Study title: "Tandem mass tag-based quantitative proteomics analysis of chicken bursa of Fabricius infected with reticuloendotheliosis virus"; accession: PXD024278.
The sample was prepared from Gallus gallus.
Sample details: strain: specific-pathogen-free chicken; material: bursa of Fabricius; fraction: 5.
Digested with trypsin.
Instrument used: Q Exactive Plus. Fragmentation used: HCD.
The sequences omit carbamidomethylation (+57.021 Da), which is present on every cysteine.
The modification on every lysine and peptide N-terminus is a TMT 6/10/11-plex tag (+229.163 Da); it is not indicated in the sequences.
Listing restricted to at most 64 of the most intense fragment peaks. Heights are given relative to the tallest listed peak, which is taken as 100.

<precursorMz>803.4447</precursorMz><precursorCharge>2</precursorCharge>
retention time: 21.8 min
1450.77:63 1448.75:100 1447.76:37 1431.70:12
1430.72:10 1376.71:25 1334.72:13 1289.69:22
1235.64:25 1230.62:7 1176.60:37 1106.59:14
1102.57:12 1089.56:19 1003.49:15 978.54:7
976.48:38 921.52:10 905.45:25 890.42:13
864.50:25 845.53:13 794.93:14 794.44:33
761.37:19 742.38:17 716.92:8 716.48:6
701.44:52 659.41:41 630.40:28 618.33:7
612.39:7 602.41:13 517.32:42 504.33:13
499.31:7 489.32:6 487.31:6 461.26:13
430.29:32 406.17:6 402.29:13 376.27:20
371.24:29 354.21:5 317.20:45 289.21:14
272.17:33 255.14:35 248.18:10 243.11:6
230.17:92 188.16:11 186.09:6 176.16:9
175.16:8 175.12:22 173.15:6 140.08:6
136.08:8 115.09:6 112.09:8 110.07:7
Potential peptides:
1) SLSIAYGGQEVPR (99%)
Backbone bonds with an ion: 12 of 12 | Species: Gallus gallus | Measured neutral mass: 1604.875 Da
Assigned peaks:
- 112.09: R-NH3 immonium
- 136.08: Y immonium
- 175.12: y1
- 186.09: int. GQ
- 230.17: intact tag
- 243.11: int. GGQ
- 255.14: y2-NH3
- 272.17: y2
- 289.21: a1
- 317.20: b1
- 354.21: y3-NH3
- 371.24: y3
- 402.29: a2
- 406.17: int. YGGQ
- 430.29: b2
- 489.32: a3
- 499.31: b3-H2O
- 517.32: b3
- 602.41: a4
- 612.39: b4-H2O
- 630.40: b4
- 701.44: b5
- 742.38: y7
- 794.44: parent-H2O(2+)
- 794.93: parent-NH3(2+)
- 864.50: b6
- 905.45: y8
- 921.52: b7
- 976.48: y9
- 978.54: b8
- 1089.56: y10
- 1106.59: b9
- 1176.60: y11
- 1235.64: b10
- 1289.69: y12
- 1334.72: b11